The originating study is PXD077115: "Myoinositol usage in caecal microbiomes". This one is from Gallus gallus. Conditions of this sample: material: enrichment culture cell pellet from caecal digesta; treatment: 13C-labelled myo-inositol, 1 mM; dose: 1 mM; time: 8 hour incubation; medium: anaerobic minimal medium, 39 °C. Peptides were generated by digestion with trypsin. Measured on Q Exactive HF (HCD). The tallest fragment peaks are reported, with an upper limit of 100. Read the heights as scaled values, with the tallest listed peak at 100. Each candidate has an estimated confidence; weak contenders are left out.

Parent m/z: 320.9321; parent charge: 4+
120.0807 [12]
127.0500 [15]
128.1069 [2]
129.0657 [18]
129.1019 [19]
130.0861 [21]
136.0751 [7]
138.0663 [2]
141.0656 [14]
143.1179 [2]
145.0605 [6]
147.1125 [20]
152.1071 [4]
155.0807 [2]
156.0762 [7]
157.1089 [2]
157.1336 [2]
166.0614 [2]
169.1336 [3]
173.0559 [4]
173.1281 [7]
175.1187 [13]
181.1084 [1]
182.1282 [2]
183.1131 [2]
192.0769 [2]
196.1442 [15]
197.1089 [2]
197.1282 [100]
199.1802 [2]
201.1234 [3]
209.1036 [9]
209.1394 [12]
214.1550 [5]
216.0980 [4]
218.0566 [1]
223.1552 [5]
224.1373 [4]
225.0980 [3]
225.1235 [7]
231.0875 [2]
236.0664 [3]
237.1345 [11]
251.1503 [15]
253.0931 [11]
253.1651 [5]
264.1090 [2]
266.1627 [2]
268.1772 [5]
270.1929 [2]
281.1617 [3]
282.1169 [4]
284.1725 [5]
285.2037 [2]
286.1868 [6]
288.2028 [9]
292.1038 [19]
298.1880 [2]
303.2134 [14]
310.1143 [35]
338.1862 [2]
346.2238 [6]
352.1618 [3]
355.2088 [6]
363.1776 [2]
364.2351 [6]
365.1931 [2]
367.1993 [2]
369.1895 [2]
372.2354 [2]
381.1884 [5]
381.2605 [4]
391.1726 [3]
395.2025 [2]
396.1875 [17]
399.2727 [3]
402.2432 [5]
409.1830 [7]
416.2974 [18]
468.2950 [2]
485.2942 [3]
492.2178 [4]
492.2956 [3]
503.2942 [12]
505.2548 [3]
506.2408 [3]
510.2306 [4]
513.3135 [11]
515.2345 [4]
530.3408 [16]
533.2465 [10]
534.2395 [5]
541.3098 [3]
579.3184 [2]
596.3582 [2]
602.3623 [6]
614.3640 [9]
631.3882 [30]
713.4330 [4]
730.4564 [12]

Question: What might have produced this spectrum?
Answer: QLGDHVTNLRK
Confidence in the match: 99%

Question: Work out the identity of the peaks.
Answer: 310.1143: internal GDH, 631.3882: y5, 130.0861: y1-NH3, 147.1125: y1, 129.1019: y1-H2O, 416.2974: y3, 396.1875: b4-H2O, 530.3408: y4, 303.2134: y2, 730.4564: y6, 513.3135: y4-NH3, 533.2465: b5-H2O, 614.3640: y5-NH3, 409.1830: internal GDHV, 225.1235: b2-NH3, 286.1868: y2-NH3, 214.1550: a2, 224.1373: b2-H2O, 713.4330: y6-NH3, 281.1617: b3-H2O, 399.2727: y3-NH3, 352.1618: internal DHV, 285.2037: y2-H2O

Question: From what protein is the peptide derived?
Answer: Ferritin heavy chain (FTH, P08267), residues 147 to 157.

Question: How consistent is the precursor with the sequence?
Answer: The error is -0.3 ppm, given a calculated m/z of 320.9322.

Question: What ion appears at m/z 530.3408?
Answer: For m/z 530.3408, the assignment is y4: the last 4 residues (NLRK), charge 1+.